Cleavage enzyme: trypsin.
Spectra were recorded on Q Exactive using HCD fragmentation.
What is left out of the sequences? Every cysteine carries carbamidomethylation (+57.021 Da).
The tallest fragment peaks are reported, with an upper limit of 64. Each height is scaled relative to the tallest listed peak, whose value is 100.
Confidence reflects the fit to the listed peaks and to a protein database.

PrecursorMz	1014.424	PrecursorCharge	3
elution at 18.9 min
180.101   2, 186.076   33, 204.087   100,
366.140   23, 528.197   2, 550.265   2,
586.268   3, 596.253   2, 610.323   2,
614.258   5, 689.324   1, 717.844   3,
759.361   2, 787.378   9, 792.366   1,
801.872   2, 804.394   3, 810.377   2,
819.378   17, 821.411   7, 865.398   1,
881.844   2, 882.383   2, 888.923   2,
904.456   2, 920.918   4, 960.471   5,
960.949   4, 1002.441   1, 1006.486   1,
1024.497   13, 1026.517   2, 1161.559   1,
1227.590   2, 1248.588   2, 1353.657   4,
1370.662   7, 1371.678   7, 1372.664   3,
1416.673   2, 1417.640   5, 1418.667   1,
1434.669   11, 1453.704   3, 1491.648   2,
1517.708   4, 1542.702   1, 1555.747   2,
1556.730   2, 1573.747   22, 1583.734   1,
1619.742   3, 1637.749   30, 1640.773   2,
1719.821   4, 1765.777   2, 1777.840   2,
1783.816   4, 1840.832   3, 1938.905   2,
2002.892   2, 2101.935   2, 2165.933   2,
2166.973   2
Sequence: IM(+15.99)ESHPN(+1606.59)GTFSAK
Estimated confidence: 90%
Molecular formula: C123H197N21O65S
Calculated mass: 3040.2476 Da
Intensity explained: 64%
Backbone bonds with an ion: 3 of 12
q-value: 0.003
Measured neutral mass: 3040.250 Da
Residues the ladder does not order: I1-H5, P6-N7, T9-K13
Matched peaks: 186.076 HexNAc-H2O, 204.087 HexNAc, 366.140 HexHexNAc, 528.197 Hex2HexNAc, 550.265 b5-CH4SO+, 586.268 a5+, 596.253 b5-H2O+, 610.323 y6+, 614.258 b5+, 717.844 Y0++, 804.394 y8-NH3+, 819.378 Y1++, 821.411 y8+, 882.383 b8+, 920.918 Y2++, 1434.669 Y0+, 1637.749 Y1+, 1783.816 Y1+Fuc+, 1840.832 Y2+, 2002.892 Y3+